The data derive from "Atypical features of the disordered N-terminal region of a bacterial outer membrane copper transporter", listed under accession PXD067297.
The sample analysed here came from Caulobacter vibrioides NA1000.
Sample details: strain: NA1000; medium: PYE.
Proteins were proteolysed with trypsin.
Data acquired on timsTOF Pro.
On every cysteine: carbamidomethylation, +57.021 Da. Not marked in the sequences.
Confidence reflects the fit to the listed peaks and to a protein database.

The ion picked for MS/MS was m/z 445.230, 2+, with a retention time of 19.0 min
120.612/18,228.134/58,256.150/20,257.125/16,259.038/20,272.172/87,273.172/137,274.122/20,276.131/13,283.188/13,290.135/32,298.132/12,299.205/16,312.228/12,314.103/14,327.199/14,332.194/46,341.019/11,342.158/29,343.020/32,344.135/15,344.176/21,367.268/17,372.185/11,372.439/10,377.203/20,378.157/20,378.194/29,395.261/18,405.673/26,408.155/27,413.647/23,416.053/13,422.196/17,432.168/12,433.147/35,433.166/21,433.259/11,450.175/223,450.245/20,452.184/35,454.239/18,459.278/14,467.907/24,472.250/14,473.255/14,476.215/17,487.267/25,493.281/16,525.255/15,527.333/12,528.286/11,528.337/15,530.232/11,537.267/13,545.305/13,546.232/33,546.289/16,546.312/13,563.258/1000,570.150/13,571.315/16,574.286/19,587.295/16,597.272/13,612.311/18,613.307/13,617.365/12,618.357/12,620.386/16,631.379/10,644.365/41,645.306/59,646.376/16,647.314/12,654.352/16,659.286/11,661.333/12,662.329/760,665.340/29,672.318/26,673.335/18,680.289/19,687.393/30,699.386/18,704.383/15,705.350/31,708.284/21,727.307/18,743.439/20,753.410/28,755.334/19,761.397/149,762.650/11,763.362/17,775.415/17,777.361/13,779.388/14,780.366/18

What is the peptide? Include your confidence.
{"GAVVLCDR": "98%"}

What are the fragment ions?
563.258: y4; 662.329: y5; 450.175: y3; 761.397: y6; 645.306: y5-NH3; 228.134: b3; 433.147: y3-NH3; 546.232: y4-NH3; 274.122: LC internal; 299.205: a4; 327.199: b4; 432.168: y3-H2O; 312.228: VVL internal

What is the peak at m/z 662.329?
The ion at m/z 662.329 is y5, corresponding to the last 5 residues (VLCDR), charge 1+.